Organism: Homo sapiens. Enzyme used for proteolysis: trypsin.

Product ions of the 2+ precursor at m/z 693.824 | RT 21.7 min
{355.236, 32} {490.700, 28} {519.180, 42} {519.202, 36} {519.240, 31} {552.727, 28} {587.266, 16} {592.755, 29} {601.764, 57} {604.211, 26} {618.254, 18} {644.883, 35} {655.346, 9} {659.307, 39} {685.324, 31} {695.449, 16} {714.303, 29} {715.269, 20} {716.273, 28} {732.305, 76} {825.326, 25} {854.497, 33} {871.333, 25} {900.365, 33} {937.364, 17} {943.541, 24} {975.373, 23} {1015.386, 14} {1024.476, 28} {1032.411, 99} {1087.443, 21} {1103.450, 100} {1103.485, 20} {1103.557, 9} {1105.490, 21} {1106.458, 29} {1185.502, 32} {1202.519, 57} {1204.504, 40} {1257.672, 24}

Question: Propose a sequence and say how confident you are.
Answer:
#1 AIVAGDQNVEY[Phospho]K - 0.99

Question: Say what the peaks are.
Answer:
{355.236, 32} [b4] {490.700, 28} [n/a] {519.180, 42} [n/a] {519.202, 36} [n/a] {519.240, 31} [n/a] {552.727, 28} [n/a] {587.266, 16} [n/a] {592.755, 29} [y10-H2O^2] {601.764, 57} [y10^2] {604.211, 26} [n/a] {618.254, 18} [y4] {644.883, 35} [n/a] {655.346, 9} [b7] {659.307, 39} [n/a] {685.324, 31} [n/a] {695.449, 16} [n/a] {714.303, 29} [n/a] {715.269, 20} [y5-NH3] {716.273, 28} [n/a] {732.305, 76} [y5] {825.326, 25} [n/a] {854.497, 33} [n/a] {871.333, 25} [n/a] {900.365, 33} [n/a] {937.364, 17} [n/a] {943.541, 24} [n/a] {975.373, 23} [n/a] {1015.386, 14} [y8-NH3] {1024.476, 28} [n/a] {1032.411, 99} [y8] {1087.443, 21} [n/a] {1103.450, 100} [y9] {1103.485, 20} [n/a] {1103.557, 9} [n/a] {1105.490, 21} [n/a] {1106.458, 29} [n/a] {1185.502, 32} [y10-NH3] {1202.519, 57} [y10] {1204.504, 40} [n/a] {1257.672, 24} [n/a]